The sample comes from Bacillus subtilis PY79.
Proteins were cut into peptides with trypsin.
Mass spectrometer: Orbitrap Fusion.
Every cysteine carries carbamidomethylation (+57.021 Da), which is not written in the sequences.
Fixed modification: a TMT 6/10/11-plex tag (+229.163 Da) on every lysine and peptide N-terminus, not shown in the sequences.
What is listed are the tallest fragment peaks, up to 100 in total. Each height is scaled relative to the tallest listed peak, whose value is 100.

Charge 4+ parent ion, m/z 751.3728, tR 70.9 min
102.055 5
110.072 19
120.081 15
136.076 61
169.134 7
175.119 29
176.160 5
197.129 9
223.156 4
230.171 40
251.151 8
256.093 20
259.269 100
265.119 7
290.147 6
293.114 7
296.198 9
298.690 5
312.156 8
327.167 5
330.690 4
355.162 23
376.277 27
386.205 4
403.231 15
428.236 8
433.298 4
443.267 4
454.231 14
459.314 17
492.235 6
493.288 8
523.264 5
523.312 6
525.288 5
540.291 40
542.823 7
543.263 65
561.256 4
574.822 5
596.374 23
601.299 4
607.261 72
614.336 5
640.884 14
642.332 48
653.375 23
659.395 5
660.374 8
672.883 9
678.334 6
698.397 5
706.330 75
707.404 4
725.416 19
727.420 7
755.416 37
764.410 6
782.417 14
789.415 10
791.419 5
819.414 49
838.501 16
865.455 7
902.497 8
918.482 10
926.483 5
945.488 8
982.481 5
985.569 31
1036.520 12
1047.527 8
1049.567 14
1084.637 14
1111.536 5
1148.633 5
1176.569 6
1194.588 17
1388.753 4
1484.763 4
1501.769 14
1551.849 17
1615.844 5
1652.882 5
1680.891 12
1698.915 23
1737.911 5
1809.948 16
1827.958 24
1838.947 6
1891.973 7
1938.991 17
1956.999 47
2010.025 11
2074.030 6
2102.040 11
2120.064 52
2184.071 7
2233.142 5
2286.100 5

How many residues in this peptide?
Number of residues: 21.

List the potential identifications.
M(ox)DDVIYEEFKGTGNM(ox)ELHLDR (prob. 99%)

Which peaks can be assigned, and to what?
102.055 is immonium E, 110.072 is immonium H, 120.081 is immonium F, 136.076 is immonium Y, 175.119 is y1, 230.171 is tag ion, 290.147 is y2, 386.205 is y3-NH3, 403.231 is y3, 428.236 is b2-CH4SO, 492.235 is b2, 523.264 is y4-NH3, 540.291 is y4, 543.263 is b3-CH4SO, 607.261 is b3, 642.332 is b4-CH4SO, 653.375 is y5, 678.334 is a4, 706.330 is b4, 755.416 is b5-CH4SO, 764.410 is y6-H2O, 782.417 is y6, 791.419 is a5, 819.414 is b5, 865.455 is y7-CH4SO, 918.482 is b6-CH4SO, 982.481 is b6, 1036.520 is y9-CH4SO, 1047.527 is b7-CH4SO, 1176.569 is b8-CH4SO, 1194.588 is y11-CH4SO, 1551.849 is y12-CH4SO, 1615.844 is y12, 1680.891 is b10-CH4SO, 1698.915 is y13-CH4SO, 1737.911 is b11-CH4SO, 1827.958 is y14-CH4SO, 1891.973 is y14, 1956.999 is y15-CH4SO, 2010.025 is b14-CH4SO, 2074.030 is b14, 2120.064 is y16-CH4SO, 2184.071 is y16, 2233.142 is y17-CH4SO, 2286.100 is b16-CH4SO

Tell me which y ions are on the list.
y1, y2, y3, y4, y5, y6, y12, y14 and y16.

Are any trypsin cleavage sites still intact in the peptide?
Number missed: 1, directly after K10.

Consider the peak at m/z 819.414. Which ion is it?
m/z 819.414 corresponds to b5, i.e. the first 5 residues (MDDVI), charge 1+.

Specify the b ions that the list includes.
b2, b3, b4, b5, b6 and b14.